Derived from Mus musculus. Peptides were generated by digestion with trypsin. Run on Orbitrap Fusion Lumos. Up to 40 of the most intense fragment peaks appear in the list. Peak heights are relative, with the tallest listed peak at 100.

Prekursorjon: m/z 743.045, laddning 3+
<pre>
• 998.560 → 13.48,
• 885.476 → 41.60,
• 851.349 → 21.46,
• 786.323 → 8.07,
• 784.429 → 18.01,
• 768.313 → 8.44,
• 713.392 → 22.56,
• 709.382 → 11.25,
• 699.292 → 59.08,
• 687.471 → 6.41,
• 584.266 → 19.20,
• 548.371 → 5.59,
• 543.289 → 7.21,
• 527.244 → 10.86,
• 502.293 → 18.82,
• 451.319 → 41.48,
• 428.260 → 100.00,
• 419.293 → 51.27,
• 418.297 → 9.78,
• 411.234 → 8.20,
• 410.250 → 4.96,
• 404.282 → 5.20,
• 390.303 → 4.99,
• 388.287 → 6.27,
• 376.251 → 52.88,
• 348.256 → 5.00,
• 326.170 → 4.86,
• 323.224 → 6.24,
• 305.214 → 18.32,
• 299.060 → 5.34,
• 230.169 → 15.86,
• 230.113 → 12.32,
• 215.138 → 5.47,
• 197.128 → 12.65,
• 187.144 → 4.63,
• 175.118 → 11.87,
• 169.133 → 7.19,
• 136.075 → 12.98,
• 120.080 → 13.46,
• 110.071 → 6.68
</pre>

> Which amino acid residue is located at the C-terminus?
R = arginine.

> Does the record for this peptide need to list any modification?
Yes, the peptide has a TMTpro tag on the N-terminus and trioxidation on C2.

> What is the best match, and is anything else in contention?
[TMTpro]-AC[Trioxidation]GDSTLTQITAGLDPVGR - 90%

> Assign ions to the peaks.
int(PV-CO) 169.133
y1 175.118
int(TL-CO) 187.144
int(PV) 197.128
int(TL) 215.138
int(TQ) 230.113
whole tag 305.214
int(LDP) 326.170
a1 348.256
b1 376.251
y4-H2O 410.250
y4-NH3 411.234
y4 428.260
b2 527.244
y5 543.289
b3 584.266
b4 699.292
y7 713.392
b5-H2O 768.313
y8 784.429
b5 786.323
y9 885.476
y10 998.560

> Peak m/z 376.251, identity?
The signal at m/z 376.251 corresponds to b1, namely the first residue (A), charge 1+.

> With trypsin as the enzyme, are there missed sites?
No site was missed.